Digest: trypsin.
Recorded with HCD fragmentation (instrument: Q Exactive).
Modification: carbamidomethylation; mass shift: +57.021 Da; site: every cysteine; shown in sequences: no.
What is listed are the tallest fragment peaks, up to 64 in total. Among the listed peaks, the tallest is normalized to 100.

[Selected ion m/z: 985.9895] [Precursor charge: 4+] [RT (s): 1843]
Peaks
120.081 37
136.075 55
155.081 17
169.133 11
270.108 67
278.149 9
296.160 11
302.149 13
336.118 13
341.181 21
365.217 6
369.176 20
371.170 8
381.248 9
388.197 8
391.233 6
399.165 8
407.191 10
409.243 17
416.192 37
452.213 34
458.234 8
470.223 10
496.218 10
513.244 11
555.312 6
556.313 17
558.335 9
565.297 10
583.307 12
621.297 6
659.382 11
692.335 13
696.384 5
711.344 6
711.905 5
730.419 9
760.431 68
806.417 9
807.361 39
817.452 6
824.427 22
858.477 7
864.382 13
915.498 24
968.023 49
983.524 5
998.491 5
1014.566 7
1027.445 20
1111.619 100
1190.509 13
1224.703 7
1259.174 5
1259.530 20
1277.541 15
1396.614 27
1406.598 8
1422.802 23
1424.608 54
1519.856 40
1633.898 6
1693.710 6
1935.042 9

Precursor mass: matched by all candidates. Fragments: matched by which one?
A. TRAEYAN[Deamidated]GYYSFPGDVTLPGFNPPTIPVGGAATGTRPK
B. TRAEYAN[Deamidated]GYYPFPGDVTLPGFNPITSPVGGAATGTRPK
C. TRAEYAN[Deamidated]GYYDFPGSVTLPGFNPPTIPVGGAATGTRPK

Best fit: A
Matched b and y ion counts: 28 for A, 15 for B and 25 for C.

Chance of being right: 0.99
Interpreted peaks: 120.081 Imm-F | 136.075 Imm-Y | 155.081 int(PG) | 270.108 int(PGD) | 278.149 int(PPT-H2O) | 296.160 int(PPT) | 302.149 b5-H2O++ | 336.118 int(N[Deamidated]GY) | 369.176 int(PGDV) | 409.243 int(PPTI) | 416.192 int(PGFN) | 458.234 b4 | 470.223 int(PGDVT) | 513.244 int(PGFNP) | 556.313 y12++ | 558.335 y5 | 583.307 int(PGDVTL) | 621.297 b5 | 659.382 y6 | 692.335 b6 | 711.905 y15++ | 730.419 y7 | 760.431 y16++ | 807.361 b7 | 817.452 y17++ | 858.477 y9 | 864.382 b8 | 915.498 y10 | 968.023 y20++ | 1014.566 y11 | 1027.445 b9 | 1111.619 y12 | 1190.509 b10 | 1224.703 y13 | 1259.174 y26++ | 1259.530 b11-H2O | 1277.541 b11 | 1396.614 a12 | 1406.598 b12-H2O | 1422.802 y15 | 1424.608 b12 | 1519.856 y16 | 1633.898 y17 | 1693.710 b15 | 1935.042 y20